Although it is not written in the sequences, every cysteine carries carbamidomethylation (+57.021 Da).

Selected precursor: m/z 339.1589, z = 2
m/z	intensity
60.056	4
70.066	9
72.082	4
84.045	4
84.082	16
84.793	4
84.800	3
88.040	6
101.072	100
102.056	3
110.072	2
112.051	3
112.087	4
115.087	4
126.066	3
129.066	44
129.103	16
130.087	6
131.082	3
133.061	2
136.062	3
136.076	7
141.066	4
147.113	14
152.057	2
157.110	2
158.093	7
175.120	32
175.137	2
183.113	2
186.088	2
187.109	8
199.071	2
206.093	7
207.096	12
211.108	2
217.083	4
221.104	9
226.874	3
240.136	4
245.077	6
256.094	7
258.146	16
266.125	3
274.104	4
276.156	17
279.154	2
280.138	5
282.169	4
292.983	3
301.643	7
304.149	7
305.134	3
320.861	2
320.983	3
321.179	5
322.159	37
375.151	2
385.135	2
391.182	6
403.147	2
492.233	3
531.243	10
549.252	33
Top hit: GAGTDEK (very likely, 95%)
Modified residues: none; Calculated mass: 676.3028 Da; Error: +0.7 ppm; Protein: Annexin A6 (ANXA6, P08133); Organism: Homo sapiens; Observed mass: 676.303 Da
Assignments:
  84.045 imm E-H2O
  84.082 imm K-NH3
  88.040 imm D
  101.072 a2
  102.056 imm E
  129.066 b2
  129.103 y1-H2O
  130.087 y1-NH3
  147.113 y1
  158.093 a3
  186.088 b3
  199.071 int. TD-H2O
  217.083 int. TD
  245.077 int. DE
  256.094 int. GTD-H2O
  258.146 y2-H2O
  266.125 y5-H2O^2
  274.104 int. GTD
  276.156 y2
  301.643 y6-H2O^2
  391.182 y3
  403.147 int. GTDE
  492.233 y4
  531.243 y5-H2O
  549.252 y5

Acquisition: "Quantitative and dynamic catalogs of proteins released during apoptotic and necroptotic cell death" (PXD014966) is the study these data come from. Taxonomy: Homo sapiens. Experimental condition: time: 3 h; method: label-free. enzyme=trypsin. Tandem mass spectra were obtained by HCD.